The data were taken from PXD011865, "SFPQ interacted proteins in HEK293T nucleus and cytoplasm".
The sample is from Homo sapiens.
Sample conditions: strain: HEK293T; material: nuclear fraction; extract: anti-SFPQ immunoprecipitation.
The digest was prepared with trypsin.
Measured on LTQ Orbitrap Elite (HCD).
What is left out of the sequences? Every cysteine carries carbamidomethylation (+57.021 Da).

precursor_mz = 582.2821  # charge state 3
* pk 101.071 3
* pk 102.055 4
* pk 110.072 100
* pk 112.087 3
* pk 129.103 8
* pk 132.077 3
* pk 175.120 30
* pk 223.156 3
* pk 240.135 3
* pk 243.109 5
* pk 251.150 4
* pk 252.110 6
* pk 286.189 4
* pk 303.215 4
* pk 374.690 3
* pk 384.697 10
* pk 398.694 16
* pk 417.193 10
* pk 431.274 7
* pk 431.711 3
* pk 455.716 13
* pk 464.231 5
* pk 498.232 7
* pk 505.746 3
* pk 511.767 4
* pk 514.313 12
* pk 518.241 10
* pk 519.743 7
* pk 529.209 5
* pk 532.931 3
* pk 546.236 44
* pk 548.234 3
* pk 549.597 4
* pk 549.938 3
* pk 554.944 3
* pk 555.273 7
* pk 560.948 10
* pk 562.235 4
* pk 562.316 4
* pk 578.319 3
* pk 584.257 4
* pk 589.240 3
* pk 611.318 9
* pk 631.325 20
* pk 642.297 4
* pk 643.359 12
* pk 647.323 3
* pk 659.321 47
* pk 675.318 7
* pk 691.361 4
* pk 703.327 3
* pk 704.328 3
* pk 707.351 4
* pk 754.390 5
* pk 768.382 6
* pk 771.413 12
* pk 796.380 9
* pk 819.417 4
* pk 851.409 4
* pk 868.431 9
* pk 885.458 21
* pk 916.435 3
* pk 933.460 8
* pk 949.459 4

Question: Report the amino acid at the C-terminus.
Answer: That is arginine (R).

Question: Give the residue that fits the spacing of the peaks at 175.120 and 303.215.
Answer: The gap is 128.095, which matches lysine (K), residue mass 128.095.

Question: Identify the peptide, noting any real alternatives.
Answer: RMEELHNQEM(+15.99)QKR
Match probability: 99%
Close rivals: -

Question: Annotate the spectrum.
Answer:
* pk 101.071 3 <immonium Q>
* pk 102.055 4 <immonium E>
* pk 110.072 100 <immonium H>
* pk 112.087 3 <immonium R-NH3>
* pk 129.103 8 <?>
* pk 132.077 3 <?>
* pk 175.120 30 <y1>
* pk 223.156 3 <internal LH-CO>
* pk 240.135 3 <?>
* pk 243.109 5 <internal NQ>
* pk 251.150 4 <internal LH>
* pk 252.110 6 <internal HN>
* pk 286.189 4 <y2-NH3>
* pk 303.215 4 <y2>
* pk 374.690 3 <?>
* pk 384.697 10 <?>
* pk 398.694 16 <b6 2+>
* pk 417.193 10 <b3>
* pk 431.274 7 <y3>
* pk 431.711 3 <?>
* pk 455.716 13 <b7 2+>
* pk 464.231 5 <?>
* pk 498.232 7 <?>
* pk 505.746 3 <?>
* pk 511.767 4 <?>
* pk 514.313 12 <y4-CH4SO>
* pk 518.241 10 <a4>
* pk 519.743 7 <b8 2+>
* pk 529.209 5 <b4-NH3>
* pk 532.931 3 <?>
* pk 546.236 44 <b4>
* pk 548.234 3 <?>
* pk 549.597 4 <?>
* pk 549.938 3 <?>
* pk 554.944 3 <?>
* pk 555.273 7 <?>
* pk 560.948 10 <p-CH4SO 3+>
* pk 562.235 4 <?>
* pk 562.316 4 <?>
* pk 578.319 3 <?>
* pk 584.257 4 <?>
* pk 589.240 3 <?>
* pk 611.318 9 <?>
* pk 631.325 20 <a5>
* pk 642.297 4 <b5-NH3>
* pk 643.359 12 <y5-CH4SO>
* pk 647.323 3 <?>
* pk 659.321 47 <b5>
* pk 675.318 7 <?>
* pk 691.361 4 <?>
* pk 703.327 3 <?>
* pk 704.328 3 <?>
* pk 707.351 4 <y5>
* pk 754.390 5 <?>
* pk 768.382 6 <a6>
* pk 771.413 12 <y6-CH4SO>
* pk 796.380 9 <b6>
* pk 819.417 4 <?>
* pk 851.409 4 <?>
* pk 868.431 9 <?>
* pk 885.458 21 <y7-CH4SO>
* pk 916.435 3 <?>
* pk 933.460 8 <?>
* pk 949.459 4 <y7>